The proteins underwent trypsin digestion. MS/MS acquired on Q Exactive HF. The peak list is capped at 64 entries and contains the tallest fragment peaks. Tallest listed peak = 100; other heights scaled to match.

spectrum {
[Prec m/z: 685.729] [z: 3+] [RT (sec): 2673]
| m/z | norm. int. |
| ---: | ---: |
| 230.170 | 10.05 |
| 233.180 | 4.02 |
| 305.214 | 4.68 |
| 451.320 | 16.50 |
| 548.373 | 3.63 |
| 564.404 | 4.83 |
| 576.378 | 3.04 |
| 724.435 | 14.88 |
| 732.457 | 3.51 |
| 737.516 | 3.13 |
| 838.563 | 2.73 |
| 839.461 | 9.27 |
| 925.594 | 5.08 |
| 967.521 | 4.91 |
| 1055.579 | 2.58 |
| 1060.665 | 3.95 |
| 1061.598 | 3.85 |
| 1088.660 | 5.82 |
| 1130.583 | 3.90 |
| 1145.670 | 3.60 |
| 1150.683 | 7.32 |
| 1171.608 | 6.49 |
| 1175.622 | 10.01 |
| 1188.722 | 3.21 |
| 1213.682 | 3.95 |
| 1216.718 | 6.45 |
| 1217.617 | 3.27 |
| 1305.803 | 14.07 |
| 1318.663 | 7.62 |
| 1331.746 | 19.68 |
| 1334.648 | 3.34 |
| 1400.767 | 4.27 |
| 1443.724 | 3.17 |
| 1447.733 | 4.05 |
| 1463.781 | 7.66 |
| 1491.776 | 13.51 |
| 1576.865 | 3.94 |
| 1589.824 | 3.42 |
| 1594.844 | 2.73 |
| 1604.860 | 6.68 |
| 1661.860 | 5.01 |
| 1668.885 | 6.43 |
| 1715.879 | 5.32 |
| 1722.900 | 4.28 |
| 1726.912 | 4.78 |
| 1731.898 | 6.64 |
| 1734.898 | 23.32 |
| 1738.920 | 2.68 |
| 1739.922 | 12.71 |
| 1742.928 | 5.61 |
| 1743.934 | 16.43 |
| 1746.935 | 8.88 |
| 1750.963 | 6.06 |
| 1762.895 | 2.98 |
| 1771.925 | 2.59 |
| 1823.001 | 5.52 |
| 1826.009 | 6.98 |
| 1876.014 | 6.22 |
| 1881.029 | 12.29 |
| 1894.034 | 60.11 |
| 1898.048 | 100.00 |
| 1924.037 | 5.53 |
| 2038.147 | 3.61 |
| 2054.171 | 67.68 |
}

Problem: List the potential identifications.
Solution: (tmtpro)-K(tmtpro)TSYQDC(cam)IK(tmtpro)
Assignment confidence: high

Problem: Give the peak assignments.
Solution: 451.320 -> y1 +K(tmtpro), 564.404 -> y2 +I, 724.435 -> y3 +C(cam), 839.461 -> y4 +D, 967.521 -> y5 +Q, 1130.583 -> y6 +Y, 1217.617 -> y7 +S, 1318.663 -> y8 +T, 737.516 -> b1 +(tmtpro)-K(tmtpro), 838.563 -> b2 +T, 925.594 -> b3 +S, 1088.660 -> b4 +Y, 1216.718 -> b5 +Q, 1331.746 -> b6 +D, 1491.776 -> b7 +C(cam), 1604.860 -> b8 +I, 1060.665 -> a4, 1188.722 -> a5, 1463.781 -> a7, 1576.865 -> a8, 305.214 -> tag ion